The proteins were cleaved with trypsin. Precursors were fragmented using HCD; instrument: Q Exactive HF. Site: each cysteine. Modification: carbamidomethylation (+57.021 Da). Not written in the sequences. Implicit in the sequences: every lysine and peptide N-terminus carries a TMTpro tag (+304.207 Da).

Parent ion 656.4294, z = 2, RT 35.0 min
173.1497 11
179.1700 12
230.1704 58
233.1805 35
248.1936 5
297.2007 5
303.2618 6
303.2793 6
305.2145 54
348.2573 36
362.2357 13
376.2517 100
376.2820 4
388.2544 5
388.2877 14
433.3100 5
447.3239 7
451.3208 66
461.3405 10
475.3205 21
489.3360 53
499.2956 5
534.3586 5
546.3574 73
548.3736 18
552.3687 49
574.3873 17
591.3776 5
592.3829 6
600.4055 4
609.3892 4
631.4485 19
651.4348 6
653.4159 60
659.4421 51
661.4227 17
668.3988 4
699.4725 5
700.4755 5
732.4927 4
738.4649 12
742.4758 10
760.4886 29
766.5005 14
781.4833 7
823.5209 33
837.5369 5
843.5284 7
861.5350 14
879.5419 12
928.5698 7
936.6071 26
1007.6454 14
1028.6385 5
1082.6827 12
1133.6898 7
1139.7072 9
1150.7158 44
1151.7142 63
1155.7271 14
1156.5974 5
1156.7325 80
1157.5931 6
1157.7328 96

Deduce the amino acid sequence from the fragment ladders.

In neutral form, the 2+ precursor at m/z 656.4294 has a mass of 1310.844 Da.

In the y series, reading runs from the C-terminus and begins at water plus a proton (19.018):
y1 451.3208: +432.3030 = K(+304.21)
y2 552.3687: +101.0479 = T
y3 653.4159: +101.0472 = T
y4 766.5005: +113.0846 = L/I
y5 823.5209: +57.0204 = G
y6 936.6071: +113.0862 = L/I
Delta mass, final y ion to intact peptide (MH+): 375.24 = A with the terminal +304.21

b ions in order from the N-terminus, measured from a proton (1.007):
b1 376.2517: +375.2444 = A with the terminal +304.21
b2 489.3360: +113.0843 = L/I
b3 546.3574: +57.0214 = G
b4 659.4421: +113.0847 = L/I
b5 760.4886: +101.0465 = T
b6 861.5350: +101.0464 = T
Last b ion to MH+ minus water: 432.31 = K(+304.21)

The peptide matched here is ALGITTK; its mass is calculated as 1310.842 Da. These steps cannot tell L from I.

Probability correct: 0.99
Annotation: intact tag 305.2145 | a1 348.2573 | b1 376.2517 | y1-H2O 433.3100 | y1 451.3208 | a2 461.3405 | b2 489.3360 | y2-H2O 534.3586 | b3 546.3574 | y2 552.3687 | a4 631.4485 | y3 653.4159 | b4 659.4421 | a5 732.4927 | b5-H2O 742.4758 | b5 760.4886 | y4 766.5005 | y5 823.5209 | b6-H2O 843.5284 | b6 861.5350 | y6 936.6071